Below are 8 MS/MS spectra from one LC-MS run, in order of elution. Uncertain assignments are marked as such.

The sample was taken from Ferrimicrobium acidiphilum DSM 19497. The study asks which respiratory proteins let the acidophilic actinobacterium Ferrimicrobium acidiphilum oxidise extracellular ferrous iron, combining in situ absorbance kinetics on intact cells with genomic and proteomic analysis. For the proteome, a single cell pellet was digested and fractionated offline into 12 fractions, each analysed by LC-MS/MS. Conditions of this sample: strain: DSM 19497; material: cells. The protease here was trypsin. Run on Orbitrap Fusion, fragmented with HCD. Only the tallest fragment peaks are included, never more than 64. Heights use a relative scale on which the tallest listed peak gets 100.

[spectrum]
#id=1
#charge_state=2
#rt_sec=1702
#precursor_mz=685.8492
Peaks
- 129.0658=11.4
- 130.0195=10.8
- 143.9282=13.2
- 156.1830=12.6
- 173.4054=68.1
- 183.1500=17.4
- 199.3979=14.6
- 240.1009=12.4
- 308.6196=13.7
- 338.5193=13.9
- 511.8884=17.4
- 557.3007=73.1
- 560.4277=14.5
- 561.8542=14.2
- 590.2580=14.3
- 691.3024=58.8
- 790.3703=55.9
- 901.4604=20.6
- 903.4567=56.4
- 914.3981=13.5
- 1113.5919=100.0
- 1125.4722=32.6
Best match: EQPILVTDAGGDR
Probability: 90%
Labelled peaks: y6 at 590.2580; y7 at 691.3024; y8 at 790.3703; y9 at 903.4567; y11 at 1113.5919; y11++ at 557.3007; b2-H2O at 240.1009; internal-AG at 129.0658

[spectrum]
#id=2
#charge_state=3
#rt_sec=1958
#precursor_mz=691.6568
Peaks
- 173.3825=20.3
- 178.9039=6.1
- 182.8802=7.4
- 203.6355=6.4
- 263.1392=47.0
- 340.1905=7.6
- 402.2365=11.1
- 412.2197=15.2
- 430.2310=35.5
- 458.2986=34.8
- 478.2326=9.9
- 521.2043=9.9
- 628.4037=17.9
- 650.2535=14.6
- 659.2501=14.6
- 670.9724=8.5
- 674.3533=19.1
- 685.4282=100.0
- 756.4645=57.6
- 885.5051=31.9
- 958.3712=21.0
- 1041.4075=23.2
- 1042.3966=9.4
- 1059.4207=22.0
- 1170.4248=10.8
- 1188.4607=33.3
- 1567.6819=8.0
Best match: FDGAHWDETEEAGGLPTIK
Probability: 90%
Labelled peaks: y4 at 458.2986; y6 at 628.4037; y7 at 685.4282; y8 at 756.4645; y9 at 885.5051; b8 at 958.3712; b9 at 1059.4207; b10 at 1188.4607; b11++ at 659.2501; b9-H2O at 1041.4075; b9-H2O++ at 521.2043; b11-H2O++ at 650.2535

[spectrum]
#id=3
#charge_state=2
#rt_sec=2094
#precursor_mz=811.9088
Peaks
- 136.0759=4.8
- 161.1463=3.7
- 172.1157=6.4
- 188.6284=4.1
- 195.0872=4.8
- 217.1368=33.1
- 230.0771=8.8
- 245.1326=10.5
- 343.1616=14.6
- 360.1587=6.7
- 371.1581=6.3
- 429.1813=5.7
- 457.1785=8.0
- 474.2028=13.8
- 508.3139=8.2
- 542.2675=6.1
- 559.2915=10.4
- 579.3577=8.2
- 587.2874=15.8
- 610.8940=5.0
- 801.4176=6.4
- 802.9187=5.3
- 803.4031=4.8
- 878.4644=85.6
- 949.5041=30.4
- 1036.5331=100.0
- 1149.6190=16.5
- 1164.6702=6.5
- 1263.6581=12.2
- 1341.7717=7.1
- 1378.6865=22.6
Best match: MIDNLSAPSDATLFK
Probability: 99%
Labelled peaks: y4 at 508.3139; y8 at 878.4644; y9 at 949.5041; y10 at 1036.5331; y11 at 1149.6190; y12 at 1263.6581; y13 at 1378.6865; b2 at 245.1326; b3 at 360.1587; b4 at 474.2028; b5 at 587.2874; b4-NH3 at 457.1785; a2 at 217.1368; a5 at 559.2915; p-NH3++ at 803.4031; internal-DN at 230.0771; internal-IDN at 343.1616; internal-APSD at 371.1581

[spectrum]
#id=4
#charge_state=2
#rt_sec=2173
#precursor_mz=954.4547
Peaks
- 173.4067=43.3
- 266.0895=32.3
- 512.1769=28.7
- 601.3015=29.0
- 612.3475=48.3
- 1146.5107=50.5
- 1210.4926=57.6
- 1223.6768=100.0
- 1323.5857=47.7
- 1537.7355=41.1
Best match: EGAITLIEQM[Oxidation]VNDSQ[Deamidated]SR
Probability: 20%
Alternatives: EGAITLIEQM[Oxidation]VN[Deamidated]DSQSR - 20%; EGAITLIEQ[Deamidated]M[Oxidation]VNDSQSR - 15%; anything else - 45%
Labelled peaks (first sequence): y10 at 1210.4926; y11 at 1323.5857; y13 at 1537.7355

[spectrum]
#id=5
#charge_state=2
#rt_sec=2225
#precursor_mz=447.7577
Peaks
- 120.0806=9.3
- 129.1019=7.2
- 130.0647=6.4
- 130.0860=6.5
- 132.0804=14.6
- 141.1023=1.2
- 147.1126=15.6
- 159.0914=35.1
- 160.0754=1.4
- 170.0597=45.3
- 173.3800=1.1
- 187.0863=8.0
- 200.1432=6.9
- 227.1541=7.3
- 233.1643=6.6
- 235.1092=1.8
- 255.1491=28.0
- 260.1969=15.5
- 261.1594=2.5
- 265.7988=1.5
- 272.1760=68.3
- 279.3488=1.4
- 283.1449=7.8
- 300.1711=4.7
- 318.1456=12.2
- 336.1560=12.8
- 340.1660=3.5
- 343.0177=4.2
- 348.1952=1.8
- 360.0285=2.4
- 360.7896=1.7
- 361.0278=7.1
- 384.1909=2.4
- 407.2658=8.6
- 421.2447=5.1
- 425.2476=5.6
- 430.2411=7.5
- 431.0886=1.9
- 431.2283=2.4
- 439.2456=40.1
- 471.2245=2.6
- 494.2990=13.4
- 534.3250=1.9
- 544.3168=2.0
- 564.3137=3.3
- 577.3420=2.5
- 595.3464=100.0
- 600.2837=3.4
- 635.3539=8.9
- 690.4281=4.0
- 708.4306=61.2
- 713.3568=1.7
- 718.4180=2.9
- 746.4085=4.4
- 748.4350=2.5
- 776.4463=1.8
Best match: WITSFLK
Probability: 99%
Labelled peaks: y1 at 147.1126; y2 at 260.1969; y3 at 407.2658; y4 at 494.2990; y5 at 595.3464; y6 at 708.4306; b2 at 300.1711; y1-H2O at 129.1019; y1-NH3 at 130.0860; a2 at 272.1760; p-NH3++ at 439.2456; internal-FL-CO at 233.1643; internal-SF at 235.1092; internal-FL at 261.1594; internal-TSF-H2O at 318.1456; internal-TSF at 336.1560; internal-SFL at 348.1952; immonium F at 120.0806; immonium W at 159.0914

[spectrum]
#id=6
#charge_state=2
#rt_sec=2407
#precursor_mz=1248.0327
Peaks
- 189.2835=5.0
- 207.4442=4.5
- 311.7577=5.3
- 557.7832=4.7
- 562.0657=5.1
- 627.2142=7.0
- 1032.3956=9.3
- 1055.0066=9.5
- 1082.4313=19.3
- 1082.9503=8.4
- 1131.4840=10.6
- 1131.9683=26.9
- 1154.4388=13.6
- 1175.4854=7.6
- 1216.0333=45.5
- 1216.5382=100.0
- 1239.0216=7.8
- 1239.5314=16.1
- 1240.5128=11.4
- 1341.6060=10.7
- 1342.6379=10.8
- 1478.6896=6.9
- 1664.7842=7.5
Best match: C[Pyro-carbamidomethyl]DELC[Carbamidomethyl]GIWHGAM[Oxidation]YNYGHVVSK
Probability: 35%
Alternatives: anything else - 65%
Labelled peaks: y12 at 1341.6060; y13 at 1478.6896; y14 at 1664.7842; b9 at 1154.4388; b17++ at 1032.3956; b19++ at 1131.4840; p-CH4SO++ at 1216.0333; p-H2O++ at 1239.0216; p-NH3++ at 1239.5314; p-CH4SO++ isotope at 1216.5382

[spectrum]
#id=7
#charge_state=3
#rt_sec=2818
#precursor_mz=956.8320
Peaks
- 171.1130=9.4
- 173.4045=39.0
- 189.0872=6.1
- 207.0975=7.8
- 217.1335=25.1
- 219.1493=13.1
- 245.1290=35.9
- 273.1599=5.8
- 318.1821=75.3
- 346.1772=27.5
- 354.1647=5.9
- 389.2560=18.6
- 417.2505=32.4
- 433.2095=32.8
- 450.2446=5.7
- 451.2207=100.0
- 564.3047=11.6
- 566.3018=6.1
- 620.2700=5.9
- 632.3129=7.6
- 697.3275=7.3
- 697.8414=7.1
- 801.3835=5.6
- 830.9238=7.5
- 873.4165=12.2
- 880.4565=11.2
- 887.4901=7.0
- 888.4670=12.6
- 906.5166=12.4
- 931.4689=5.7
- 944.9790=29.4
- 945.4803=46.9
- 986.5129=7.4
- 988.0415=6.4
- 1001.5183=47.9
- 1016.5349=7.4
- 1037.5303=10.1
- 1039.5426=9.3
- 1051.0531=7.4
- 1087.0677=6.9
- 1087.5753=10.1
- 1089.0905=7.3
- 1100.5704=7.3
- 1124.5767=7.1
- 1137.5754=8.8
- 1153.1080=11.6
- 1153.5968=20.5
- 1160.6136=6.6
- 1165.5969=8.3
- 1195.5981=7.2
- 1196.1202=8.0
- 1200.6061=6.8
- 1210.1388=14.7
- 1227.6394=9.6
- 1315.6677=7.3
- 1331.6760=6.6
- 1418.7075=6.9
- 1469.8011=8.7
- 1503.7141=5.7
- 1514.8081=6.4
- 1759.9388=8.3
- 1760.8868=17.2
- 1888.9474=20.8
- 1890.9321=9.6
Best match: AVFVPNASYSGPVKPSLSQFVELPFTS
Probability: 90%
Labelled peaks: y2 at 207.0975; y3 at 354.1647; y4 at 451.2207; y5 at 564.3047; b2 at 171.1130; b3 at 318.1821; b4 at 417.2505; b15 at 1514.8081; b22++ at 1153.1080; y2-H2O at 189.0872; y4-H2O at 433.2095; b9-H2O at 931.4689; a4 at 389.2560; internal-PFT at 346.1772; internal-PNASYS at 620.2700

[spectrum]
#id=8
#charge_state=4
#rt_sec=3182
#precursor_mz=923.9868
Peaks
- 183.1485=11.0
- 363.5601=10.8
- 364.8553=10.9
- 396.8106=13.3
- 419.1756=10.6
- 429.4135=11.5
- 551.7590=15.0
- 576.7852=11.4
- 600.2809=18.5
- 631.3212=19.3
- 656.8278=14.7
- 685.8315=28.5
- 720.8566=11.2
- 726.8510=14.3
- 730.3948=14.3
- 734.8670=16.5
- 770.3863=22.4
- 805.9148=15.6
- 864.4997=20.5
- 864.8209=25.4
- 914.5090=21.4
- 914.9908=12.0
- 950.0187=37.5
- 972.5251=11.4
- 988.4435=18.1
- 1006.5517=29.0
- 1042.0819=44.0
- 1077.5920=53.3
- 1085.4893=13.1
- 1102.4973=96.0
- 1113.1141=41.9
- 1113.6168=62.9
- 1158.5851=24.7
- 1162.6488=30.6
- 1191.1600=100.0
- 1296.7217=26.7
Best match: TVGSHGGTYGANPIGVAAAIATIDVIKEEGLVENAAAR
Probability: 90%
Labelled peaks: y6 at 631.3212; y7 at 730.3948; y11 at 1158.5851; y17++ at 914.5090; y18++ at 950.0187; y19++ at 1006.5517; y20++ at 1042.0819; y21++ at 1077.5920; y22++ at 1113.1141; y23++ at 1162.6488; y24++ at 1191.1600; y26+++ at 864.4997; b11 at 988.4435; b12 at 1102.4973; b12++ at 551.7590; b13++ at 600.2809; b14++ at 656.8278; b16++ at 734.8670; b17++ at 770.3863; b18++ at 805.9148; b12-NH3 at 1085.4893; y22++ isotope at 1113.6168